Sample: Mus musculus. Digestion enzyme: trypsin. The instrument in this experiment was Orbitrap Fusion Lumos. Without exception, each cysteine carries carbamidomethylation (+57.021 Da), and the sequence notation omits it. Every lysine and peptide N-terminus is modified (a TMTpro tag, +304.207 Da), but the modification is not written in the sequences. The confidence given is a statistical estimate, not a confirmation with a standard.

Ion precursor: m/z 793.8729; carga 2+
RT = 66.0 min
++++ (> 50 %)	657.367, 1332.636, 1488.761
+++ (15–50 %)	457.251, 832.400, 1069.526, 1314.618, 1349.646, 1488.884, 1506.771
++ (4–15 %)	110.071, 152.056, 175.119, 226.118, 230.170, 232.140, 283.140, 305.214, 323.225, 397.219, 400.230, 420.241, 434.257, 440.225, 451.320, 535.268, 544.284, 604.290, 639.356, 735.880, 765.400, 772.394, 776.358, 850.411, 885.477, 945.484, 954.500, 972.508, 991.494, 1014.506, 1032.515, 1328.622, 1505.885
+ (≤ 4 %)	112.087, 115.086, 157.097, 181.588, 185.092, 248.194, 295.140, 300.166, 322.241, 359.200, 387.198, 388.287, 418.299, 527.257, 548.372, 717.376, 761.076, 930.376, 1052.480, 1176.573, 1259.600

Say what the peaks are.
175.12: y1 +R
232.14: y2 +G
457.25: y4 +PQ
544.28: y5 +S
657.37: y6 +L
772.39: y7 +D
885.48: y8 +L
1052.48: y9 +S(ph)
420.24: b1 +D
535.27: b2 +D
930.38: b5 +S(ph)LD
440.23: y4-NH3
527.26: y5-NH3
639.36: y6-H2O
954.50: y9-H3PO4
1069.53: y10-H3PO4
604.29: b3-H3PO4
717.38: b4-H3PO4
832.40: b5-H3PO4
945.48: b6-H3PO4
1032.52: b7-H3PO4
283.14: int(PQG)
112.09: R-NH3 immonium
305.21: cleaved tag

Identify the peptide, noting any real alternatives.
1. DDS(ph)LDLSPQGR (confidence 99%)

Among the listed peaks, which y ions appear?
y1, y2, y4, y5, y6, y7, y8 and y9.